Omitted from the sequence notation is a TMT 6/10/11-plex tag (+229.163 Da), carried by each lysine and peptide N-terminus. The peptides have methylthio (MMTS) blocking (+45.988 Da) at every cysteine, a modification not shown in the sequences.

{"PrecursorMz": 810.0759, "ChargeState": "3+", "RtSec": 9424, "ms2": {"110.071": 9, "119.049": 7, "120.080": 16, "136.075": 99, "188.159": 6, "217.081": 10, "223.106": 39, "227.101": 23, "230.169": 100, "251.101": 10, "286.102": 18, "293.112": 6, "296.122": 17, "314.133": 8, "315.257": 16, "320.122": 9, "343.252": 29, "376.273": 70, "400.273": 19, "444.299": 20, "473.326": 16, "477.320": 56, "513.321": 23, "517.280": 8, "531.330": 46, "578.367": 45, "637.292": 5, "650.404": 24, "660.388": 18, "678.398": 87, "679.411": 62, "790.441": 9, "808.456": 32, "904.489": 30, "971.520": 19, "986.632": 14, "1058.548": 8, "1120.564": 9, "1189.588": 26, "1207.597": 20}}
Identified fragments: [(120.080, "Imm-F"), (136.075, "Imm-Y"), (217.081, "int(ES)"), (223.106, "int(SY-CO)"), (227.101, "int(PE)"), (230.169, "intact tag"), (251.101, "int(SY)"), (293.112, "int(YE)"), (296.122, "int(PES-H2O)"), (314.133, "int(PES)"), (315.257, "a1+"), (343.252, "b1+"), (376.273, "y1+"), (444.299, "b2+"), (477.320, "y2+"), (513.321, "b3-H2O+"), (531.330, "b3+"), (578.367, "y3+"), (650.404, "a4+"), (660.388, "b4-H2O+"), (678.398, "b4+"), (679.411, "y4+"), (790.441, "y5-H2O+"), (808.456, "y5+"), (904.489, "b6+"), (971.520, "y6+"), (1058.548, "y7+"), (1120.564, "b8+"), (1189.588, "b9-H2O+"), (1207.597, "b9+")]
Peptide matches:
  ITSFPESESYSYETTTK, high
Molecular formula: C103[13C]8H168N20[15N]2O38
Matched intensity: 90%
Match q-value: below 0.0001
Protein match: Microtubule-associated protein 1B (Map1b, P15205)
Location: 2007-2023
Organism: Rattus norvegicus
Neutral mass: 2427.206 Da

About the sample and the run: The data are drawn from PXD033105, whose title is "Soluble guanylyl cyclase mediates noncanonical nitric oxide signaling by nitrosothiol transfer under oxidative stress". The study's record names Mus musculus and Rattus norvegicus. Digested with trypsin. Run on Q Exactive HF.